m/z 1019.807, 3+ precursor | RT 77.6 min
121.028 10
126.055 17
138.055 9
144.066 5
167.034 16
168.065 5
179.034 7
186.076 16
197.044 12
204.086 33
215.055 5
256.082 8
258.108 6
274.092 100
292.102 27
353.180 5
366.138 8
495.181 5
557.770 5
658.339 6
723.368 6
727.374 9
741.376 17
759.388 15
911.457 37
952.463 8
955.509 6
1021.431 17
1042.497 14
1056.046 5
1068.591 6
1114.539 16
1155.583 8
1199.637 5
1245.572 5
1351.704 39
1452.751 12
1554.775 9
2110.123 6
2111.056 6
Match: no confident match
Observed mass: 3056.399 Da

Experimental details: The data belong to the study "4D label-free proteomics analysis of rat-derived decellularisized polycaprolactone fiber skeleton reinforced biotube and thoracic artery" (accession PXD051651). The sample is from Rattus norvegicus. Experimental condition: material: decellularized polycaprolactone fiber reinforced biotube. The enzyme used for digestion was trypsin. Fragmentation was carried out by HCD, with Orbitrap Fusion as the instrument.